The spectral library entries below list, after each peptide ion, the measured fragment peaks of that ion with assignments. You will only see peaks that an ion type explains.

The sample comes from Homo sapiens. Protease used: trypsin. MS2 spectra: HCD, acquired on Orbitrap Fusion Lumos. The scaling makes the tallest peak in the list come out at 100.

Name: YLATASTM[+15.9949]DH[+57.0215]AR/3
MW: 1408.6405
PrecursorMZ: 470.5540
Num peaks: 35
136.075 92 Y immonium
145.096 11 internal AT-CO
155.080 6 internal AT-H2O
173.091 14 internal AT
175.117 5 y1
246.154 10 y2
249.158 100 a2
277.153 33 b2
286.173 3 internal LAT
348.189 3 b3
402.174 6 y6²⁺
413.691 9 y7-CH4SO²⁺
440.234 9 y3
445.689 22 y7²⁺
449.209 14 y8-CH4SO²⁺
481.208 24 y8²⁺
499.732 13 y9-CH4SO²⁺
522.728 5 y9-H2O²⁺
531.731 30 y9²⁺
535.251 33 y10-CH4SO²⁺
555.260 8 y4
558.244 13 y10-H2O²⁺
567.249 68 y10²⁺
591.793 3 y11-CH4SO²⁺
614.787 3 y11-H2O²⁺
623.791 8 y11²⁺
638.296 5 y5-CH4SO
702.293 7 y5
739.342 9 y6-CH4SO
803.340 11 y6
826.374 8 y7-CH4SO
890.371 21 y7
897.408 7 y8-CH4SO
961.406 18 y8
1062.457 5 y9
Certainty: 90%

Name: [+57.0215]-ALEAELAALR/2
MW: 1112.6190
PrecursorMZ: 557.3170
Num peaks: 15
175.118 4 y1
214.154 84 a2
242.149 24 b2
288.202 4 y2
359.239 5 y3
371.190 13 b3
430.275 9 y4
442.227 5 b4
543.359 14 y5
571.269 5 b5
672.400 17 y6
743.437 34 y7
854.467 7 y8-H2O
872.478 100 y8
985.562 12 y9
Certainty: 85%